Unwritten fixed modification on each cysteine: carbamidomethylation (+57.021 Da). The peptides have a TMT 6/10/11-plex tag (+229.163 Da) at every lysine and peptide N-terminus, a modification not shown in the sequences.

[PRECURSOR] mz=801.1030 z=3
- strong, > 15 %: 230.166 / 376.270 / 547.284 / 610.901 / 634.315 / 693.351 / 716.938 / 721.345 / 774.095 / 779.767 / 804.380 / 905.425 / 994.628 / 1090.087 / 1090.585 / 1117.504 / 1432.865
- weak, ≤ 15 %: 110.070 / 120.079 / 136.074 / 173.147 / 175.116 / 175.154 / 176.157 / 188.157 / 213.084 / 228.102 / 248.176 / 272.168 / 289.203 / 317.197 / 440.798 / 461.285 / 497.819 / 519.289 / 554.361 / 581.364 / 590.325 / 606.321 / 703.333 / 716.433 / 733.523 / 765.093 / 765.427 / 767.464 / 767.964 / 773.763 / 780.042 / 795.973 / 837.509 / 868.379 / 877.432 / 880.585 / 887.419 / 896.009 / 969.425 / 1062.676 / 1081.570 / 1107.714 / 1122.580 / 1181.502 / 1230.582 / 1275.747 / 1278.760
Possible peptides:
1. STESSM[Oxidation]TPDLLNFKK (0.99)
PTMs: oxidation on M6; Intensity explained: 68%; Bonds covered: 12 of 14; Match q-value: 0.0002
Annotated peaks:
p-CH4SO(3+)	779.767
whole tag	230.166
y8(2+)	716.938
y6(2+)	610.901
y1	376.270
b9-CH4SO	1117.504
b5	721.345
y4	994.628
b7-CH4SO	905.425
b3	547.284
a5	693.351
y8	1432.865
b4	634.315
b6-CH4SO	804.380
y2	733.523
y3	880.585
y5	1107.714
y5(2+)	554.361
b1	317.197
y4(2+)	497.819
b7	969.425
b6	868.379
a3	519.289
y9(2+)+i	767.964
b9	1181.502
b5-H2O	703.333
a1	289.203
y3(2+)	440.798
a4	606.321
y9(2+)	767.464
b10-CH4SO	1230.582
F immonium	120.079

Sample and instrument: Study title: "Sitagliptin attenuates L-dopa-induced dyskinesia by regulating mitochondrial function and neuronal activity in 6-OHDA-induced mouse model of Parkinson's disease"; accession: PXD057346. Origin (species): Mus musculus. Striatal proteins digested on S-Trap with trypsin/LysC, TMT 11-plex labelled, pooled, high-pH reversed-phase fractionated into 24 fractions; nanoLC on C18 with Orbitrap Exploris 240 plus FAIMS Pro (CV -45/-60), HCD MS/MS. Experimental condition: run type: fraction series; material: striatum; mixed conditions: vehicle + L-dopa and sitagliptin + L-dopa; fraction: fraction 11. The proteins had been digested by trypsin. Instrument used: Orbitrap Exploris 240. Fragmentation used: HCD.